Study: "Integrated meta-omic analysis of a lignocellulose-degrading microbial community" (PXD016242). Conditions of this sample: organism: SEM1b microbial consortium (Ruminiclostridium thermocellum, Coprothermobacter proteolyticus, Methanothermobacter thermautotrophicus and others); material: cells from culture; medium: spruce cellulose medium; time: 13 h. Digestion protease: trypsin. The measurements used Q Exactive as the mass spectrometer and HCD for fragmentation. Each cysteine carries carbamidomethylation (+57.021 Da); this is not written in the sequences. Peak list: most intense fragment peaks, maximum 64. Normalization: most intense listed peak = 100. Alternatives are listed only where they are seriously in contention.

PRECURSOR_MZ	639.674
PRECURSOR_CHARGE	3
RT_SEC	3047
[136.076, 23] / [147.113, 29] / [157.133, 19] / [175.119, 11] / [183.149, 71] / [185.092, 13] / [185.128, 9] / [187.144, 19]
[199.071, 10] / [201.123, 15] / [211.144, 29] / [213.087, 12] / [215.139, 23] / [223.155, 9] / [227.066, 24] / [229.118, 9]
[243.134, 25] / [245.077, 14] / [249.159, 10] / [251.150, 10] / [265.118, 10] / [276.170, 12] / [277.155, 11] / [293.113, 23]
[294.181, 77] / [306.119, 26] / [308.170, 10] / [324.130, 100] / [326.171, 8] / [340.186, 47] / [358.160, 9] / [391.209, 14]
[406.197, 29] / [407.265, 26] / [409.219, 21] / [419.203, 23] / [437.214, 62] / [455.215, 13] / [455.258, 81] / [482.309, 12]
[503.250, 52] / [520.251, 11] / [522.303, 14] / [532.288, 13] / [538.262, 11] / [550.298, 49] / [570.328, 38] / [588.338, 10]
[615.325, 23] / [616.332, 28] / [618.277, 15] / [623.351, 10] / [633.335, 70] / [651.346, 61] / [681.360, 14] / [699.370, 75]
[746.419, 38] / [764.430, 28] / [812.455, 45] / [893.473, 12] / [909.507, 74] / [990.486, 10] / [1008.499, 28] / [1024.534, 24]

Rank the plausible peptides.
* EGHILTLEDPIEYIFK 99%

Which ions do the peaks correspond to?
b3 at 324.130, y7^2 at 455.258, y2 at 294.181, y5 at 699.370, y7 at 909.507, int. PI-CO at 183.149, b6-H2O at 633.335, b4 at 437.214, b6 at 651.346, int. PIEY at 503.250, b5 at 550.298, int. PIE at 340.186, y6 at 812.455, b7-H2O at 746.419, y4 at 570.328, y1 at 147.113, int. PI at 211.144, int. IEY at 406.197, b7 at 764.430, int. PIEYI at 616.332, b9 at 1008.499, b3-H2O at 306.119, y3 at 407.265, int. LE at 243.134, int. ED-H2O at 227.066, y8 at 1024.534, Imm-Y at 136.076, int. LT at 215.139, b4-H2O at 419.203, int. EY at 293.113, a4 at 409.219, int. LT-CO at 187.144, a5 at 522.303, y5-H2O at 681.360, int. ED at 245.077, b5-H2O at 532.288, int. DP-CO at 185.092, int. LEDP at 455.215, b8 at 893.473, y2-H2O at 276.170, int. DP at 213.087, y2-NH3 at 277.155, int. EY-CO at 265.118, b9-H2O at 990.486, int. HI at 251.150, int. GHI at 308.170, a6 at 623.351, int. LED at 358.160, int. HI-CO at 223.155, int. DPI at 326.171

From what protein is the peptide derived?
Twitching motility protein (Cthe_0257, A3DC17, Acetivibrio thermocellus), residues 152 to 167.

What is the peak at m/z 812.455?
m/z 812.455 is due to y6, that is, the last 6 residues (IEYIFK), charge 1+.

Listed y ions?
y1, y2, y3, y4, y5, y6, y7 and y8.

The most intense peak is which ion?
The peak at m/z 324.130 belongs to b3, i.e. the first 3 residues (EGH), charge 1+.